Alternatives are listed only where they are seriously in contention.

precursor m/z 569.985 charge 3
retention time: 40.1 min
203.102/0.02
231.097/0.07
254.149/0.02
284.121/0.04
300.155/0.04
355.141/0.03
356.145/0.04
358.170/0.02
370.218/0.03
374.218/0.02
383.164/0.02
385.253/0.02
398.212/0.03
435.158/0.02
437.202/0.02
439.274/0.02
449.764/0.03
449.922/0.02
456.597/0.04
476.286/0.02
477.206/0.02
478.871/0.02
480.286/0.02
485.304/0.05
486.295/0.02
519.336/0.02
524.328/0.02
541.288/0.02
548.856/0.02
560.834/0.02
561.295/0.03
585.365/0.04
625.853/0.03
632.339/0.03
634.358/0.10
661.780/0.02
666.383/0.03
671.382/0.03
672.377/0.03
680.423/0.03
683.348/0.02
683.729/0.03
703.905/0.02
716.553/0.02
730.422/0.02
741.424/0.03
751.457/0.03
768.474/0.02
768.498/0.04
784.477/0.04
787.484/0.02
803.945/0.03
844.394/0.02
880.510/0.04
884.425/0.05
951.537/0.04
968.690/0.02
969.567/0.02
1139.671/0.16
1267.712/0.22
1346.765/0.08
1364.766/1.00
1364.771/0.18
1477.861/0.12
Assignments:
  203.102 a_2
  231.097 b_2
  284.121 internal PEG
  300.155 internal EGL
  560.834 y_11-H2O++
  625.853 y_12-NH3++
  634.358 y_12++
  680.423 y_6-NH3
  730.422 y_14-H2O++
  751.457 y_7-NH3
  768.474 y_7
  803.945 y_15++
  880.510 y_8-NH3
  951.537 y_9-NH3
  1267.712 y_12
  1346.765 y_13-H2O
  1364.766 y_13
  1477.861 y_14
Proposed sequence: TEIPEGLAEALGVRPR [fairly high]
Modified residues: none
Chemical formula: C74H126N22O24
Calculated monoisotopic mass: 1706.9315 Da
Intensity explained: 56%
Bonds covered: 5 of 15
Residues the ladder does not order: E5-E9, A10-R16

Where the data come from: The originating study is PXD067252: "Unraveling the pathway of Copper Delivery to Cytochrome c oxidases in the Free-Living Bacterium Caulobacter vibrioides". The biological material was derived from Caulobacter vibrioides NA1000. Sample conditions: strain: NA1000; material: whole cells. Digestion protease: trypsin. The instrument in this experiment was timsTOF Pro.